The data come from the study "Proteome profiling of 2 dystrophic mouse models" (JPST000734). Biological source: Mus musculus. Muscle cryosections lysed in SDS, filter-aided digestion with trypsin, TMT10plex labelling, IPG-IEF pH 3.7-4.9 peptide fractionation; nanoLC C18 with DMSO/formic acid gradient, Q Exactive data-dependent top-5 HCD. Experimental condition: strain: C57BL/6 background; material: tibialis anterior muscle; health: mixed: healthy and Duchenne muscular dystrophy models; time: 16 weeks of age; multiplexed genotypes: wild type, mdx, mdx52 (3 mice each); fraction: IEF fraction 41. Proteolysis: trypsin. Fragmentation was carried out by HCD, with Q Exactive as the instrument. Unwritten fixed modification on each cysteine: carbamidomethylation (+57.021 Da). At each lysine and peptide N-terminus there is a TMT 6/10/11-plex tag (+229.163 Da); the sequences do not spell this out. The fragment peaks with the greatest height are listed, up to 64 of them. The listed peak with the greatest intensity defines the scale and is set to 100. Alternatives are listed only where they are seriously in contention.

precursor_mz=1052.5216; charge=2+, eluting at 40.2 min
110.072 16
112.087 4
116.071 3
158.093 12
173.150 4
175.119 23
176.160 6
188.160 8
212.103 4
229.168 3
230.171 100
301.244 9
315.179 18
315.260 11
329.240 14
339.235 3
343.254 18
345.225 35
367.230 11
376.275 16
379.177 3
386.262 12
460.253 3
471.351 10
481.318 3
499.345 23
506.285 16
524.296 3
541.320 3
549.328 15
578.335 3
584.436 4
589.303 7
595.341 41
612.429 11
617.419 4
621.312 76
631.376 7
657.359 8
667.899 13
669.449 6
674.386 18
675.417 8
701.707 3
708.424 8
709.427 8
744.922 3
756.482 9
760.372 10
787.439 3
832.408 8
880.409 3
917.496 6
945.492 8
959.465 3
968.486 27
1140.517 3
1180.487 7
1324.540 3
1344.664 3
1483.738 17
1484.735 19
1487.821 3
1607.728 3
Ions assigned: tag ion = 230.171 | b3+ = 621.312 | y3+ = 345.225 | y1+ = 175.119 | y13+ M+1 = 1484.735 | b1+ = 343.254 | y13+ = 1483.738 | b2+ = 506.285 | H immonium = 110.072 | y1-NH3+ = 158.093 | a1+ = 315.260 | y6+ = 760.372 | b5+ = 832.408 | b6+ = 945.492 | a6+ = 917.496 | R-NH3 immonium = 112.087 | b10+ = 1344.664 | b13++ = 880.409 | y4+ = 460.253
Potential peptides: {"IM[+31.9898]DPNIVGNEHYDVAR": "90%"}
Modifications: dioxidation on M2
Bonds covered: 9 of 15
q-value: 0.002
Protein: ATP synthase F(1) complex catalytic subunit beta, mitochondrial (Atp5f1b, P56480)
Species: Mus musculus